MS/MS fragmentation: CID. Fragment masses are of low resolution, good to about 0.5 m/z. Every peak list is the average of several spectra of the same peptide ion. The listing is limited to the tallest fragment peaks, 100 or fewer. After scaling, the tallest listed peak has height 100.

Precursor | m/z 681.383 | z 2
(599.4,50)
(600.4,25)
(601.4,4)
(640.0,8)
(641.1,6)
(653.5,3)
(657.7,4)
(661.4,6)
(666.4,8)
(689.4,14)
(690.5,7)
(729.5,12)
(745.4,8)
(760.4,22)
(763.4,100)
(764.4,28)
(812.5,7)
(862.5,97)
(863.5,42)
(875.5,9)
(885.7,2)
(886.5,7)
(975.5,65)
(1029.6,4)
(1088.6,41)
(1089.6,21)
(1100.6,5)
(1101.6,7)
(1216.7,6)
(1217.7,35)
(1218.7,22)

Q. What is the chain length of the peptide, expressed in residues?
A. 11 amino acid residues.

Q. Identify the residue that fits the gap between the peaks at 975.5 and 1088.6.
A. The step is 113.1; leucine or isoleucine (L/I) has residue mass 113.1 and matches it.

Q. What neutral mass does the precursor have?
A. 1360.751 Da, found by subtracting 1.00728 from the m/z and multiplying the difference by 2.

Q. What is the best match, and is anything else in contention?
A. (+144.10)-EILVETGLMGR
Confidence in the match: firm

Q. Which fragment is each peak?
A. 599.4 is b4, 600.4 is b4 iso1, 745.4 is y7-H2O, 763.4 is y7, 764.4 is y7 iso1, 812.5 is b6-NH3, 862.5 is y8, 863.5 is y8 iso1, 886.5 is b7, 975.5 is y9, 1088.6 is y10, 1089.6 is y10 iso1

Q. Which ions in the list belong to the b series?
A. b4 and b7.

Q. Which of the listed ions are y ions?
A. y7, y8, y9 and y10.

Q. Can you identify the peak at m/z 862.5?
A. The ion at m/z 862.5 is y8, corresponding to the last 8 residues (VETGLMGR), charge 1+.

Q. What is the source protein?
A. Polyribonucleotide nucleotidyltransferase 1, chloroplastic (PNP1, Q8GZQ3), residues 98 to 108.